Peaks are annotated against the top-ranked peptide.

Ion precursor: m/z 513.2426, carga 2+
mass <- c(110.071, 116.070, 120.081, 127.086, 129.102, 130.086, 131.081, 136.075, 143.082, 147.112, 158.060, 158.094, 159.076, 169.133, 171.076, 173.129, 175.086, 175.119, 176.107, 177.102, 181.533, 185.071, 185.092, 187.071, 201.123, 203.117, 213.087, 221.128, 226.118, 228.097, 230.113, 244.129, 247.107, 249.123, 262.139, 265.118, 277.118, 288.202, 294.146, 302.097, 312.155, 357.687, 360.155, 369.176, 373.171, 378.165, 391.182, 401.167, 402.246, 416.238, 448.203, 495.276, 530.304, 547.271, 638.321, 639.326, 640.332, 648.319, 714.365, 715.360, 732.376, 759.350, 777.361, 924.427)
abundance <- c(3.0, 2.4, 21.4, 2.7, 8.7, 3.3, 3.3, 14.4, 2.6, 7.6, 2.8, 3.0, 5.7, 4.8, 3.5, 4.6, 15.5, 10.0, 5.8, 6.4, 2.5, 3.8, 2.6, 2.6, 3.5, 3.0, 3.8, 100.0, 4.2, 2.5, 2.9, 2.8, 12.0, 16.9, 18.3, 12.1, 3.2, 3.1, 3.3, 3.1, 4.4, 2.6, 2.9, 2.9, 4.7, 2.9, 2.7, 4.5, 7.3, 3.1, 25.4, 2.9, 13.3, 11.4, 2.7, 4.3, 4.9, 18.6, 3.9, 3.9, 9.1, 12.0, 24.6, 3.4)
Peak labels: 221.128 = a2, 448.203 = y4, 777.361 = y7, 120.081 = immonium F, 648.319 = y6, 262.139 = y2, 249.123 = b2, 759.350 = y7-H2O, 547.271 = y5, 129.102 = y1-H2O, 147.112 = y1, 159.076 = int GQ[+0.9840]-CO, 373.171 = y3-H2O, 173.129 = int TV-CO, 401.167 = int VGQ[+0.9840]D, 201.123 = int TV, 924.427 = y8, 130.086 = y1-NH3, 277.118 = int FE, 302.097 = int GQ[+0.9840]D, 360.155 = b3-H2O, 378.165 = b3, 244.129 = y2-H2O, 391.182 = y3, 187.071 = int GQ[+0.9840]
Possible peptides:
  TFETVGQ[+0.9840]DK (confident, 99%)
Calculated monoisotopic mass: 1024.4713 Da
Mass error: -0.6 ppm
Intensity explained: 61%
Bond coverage: 8 of 8
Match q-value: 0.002
Protein match: Medium-chain acyl-CoA ligase ACSF2, mitochondrial (Acsf2, Q8VCW8)
Organism: Mus musculus
Observed mass: 1024.471 Da

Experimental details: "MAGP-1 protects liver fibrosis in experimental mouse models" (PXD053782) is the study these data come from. Sample organism: Mus musculus. Conditions of this sample: material: liver extracellular matrix scaffold; genotype: wild type (Mfap2+/+ littermate); treatment: carbon tetrachloride (CCl4) injection; time: 8 weeks of CCl4; extract: decellularized insoluble matrix, in-solution digest. Proteins were digested with trypsin. Fragmentation: HCD; instrument: LTQ Orbitrap Elite.